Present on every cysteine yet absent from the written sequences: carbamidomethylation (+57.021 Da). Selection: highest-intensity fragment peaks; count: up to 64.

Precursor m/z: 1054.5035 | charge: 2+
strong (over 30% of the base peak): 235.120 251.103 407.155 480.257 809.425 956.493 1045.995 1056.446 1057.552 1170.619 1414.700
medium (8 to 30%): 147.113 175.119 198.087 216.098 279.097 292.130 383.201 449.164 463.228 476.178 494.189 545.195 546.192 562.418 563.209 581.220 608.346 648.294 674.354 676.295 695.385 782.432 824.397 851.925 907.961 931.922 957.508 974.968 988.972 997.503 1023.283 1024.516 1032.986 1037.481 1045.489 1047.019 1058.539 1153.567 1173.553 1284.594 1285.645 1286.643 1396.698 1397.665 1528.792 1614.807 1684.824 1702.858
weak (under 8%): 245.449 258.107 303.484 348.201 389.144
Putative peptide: DYQSSLEDLTFNSKPHIN 99%
Calculated mass: 2106.9858 Da
Error: +3.1 ppm
Taxon: Homo sapiens
Fragment assignments: y3 = 383.201 | y4 = 480.257 | y5 = 608.346 | y6 = 695.385 | y7 = 809.425 | y8 = 956.493 | y9 = 1057.552 | y10 = 1170.619 | y11 = 1285.645 | y12 = 1414.700 | y14 = 1614.807 | b2 = 279.097 | b3 = 407.155 | b4 = 494.189 | b5 = 581.220 | b16(2+) = 931.922 | y4-NH3 = 463.228 | y12-H2O = 1396.698 | y12-NH3 = 1397.665 | y15-NH3 = 1684.824 | b3-H2O = 389.144 | b4-H2O = 476.178 | b5-H2O = 563.209 | b6-H2O = 676.295 | a2 = 251.103 | precursor-H2O(2+) = 1045.489 | precursor-NH3(2+) = 1045.995 | internal-QS-H2O = 198.087 | internal-QS = 216.098 | internal-PH = 235.120 | internal-YQ = 292.130 | internal-PHI = 348.201 | y11 isotope = 1286.643

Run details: Taxonomy: Homo sapiens. Fragmentation = HCD.